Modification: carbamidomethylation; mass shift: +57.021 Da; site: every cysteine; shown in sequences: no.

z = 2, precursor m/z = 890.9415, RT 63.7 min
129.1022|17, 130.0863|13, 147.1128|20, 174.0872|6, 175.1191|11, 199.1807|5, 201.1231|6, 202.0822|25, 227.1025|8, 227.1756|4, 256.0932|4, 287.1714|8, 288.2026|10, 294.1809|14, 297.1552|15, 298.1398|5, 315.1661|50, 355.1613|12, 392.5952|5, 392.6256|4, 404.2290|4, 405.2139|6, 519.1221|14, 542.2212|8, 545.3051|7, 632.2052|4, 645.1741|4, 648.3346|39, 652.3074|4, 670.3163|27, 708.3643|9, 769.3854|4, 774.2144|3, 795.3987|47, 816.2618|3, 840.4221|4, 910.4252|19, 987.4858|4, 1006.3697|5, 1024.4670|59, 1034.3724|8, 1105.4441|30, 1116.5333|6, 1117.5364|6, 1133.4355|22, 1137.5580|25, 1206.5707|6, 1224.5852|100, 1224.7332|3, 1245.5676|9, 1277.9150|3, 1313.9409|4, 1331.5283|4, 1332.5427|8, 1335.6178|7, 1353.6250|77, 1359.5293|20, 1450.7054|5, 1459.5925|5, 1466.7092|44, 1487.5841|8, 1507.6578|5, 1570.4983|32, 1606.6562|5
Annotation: y_10 (1224.5852), y_11 (1353.6250), y_8 (1024.4670), b_3 (315.1661), y_6 (795.3987), y_12 (1466.7092), y_9 (1137.5580), b_2 (202.0822), y_7 (910.4252), b_3-H2O (297.1552), y_1 (175.1191), y_2 (288.2026), y_5 (708.3643), a_3 (287.1714), y_11-H2O (1335.6178), y_4 (545.3051), a_2 (174.0872), internal SL (201.1231), y_10-H2O (1206.5707), b_3-NH3 (298.1398), internal LL-CO (199.1807), internal LL (227.1756)
Match: NSLLESLNDSYQEIR, secure
Theoretical neutral mass: 1779.8639 Da
Intensity explained: 57%
Bonds covered: 12 of 14
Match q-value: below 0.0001
Source protein: Putative rab6-interacting protein 2 (ERC protein 1) (A0A3Q0KGI4)
Taxon: Schistosoma mansoni
Precursor neutral mass: 1779.868 Da

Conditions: The sample originates from Schistosoma mansoni. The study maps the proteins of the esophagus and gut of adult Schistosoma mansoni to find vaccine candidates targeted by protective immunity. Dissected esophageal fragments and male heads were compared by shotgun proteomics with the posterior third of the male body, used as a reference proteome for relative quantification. Experimental condition: material: esophageal fragment; time: adult, 45 days after mouse infection. The sample was digested using trypsin.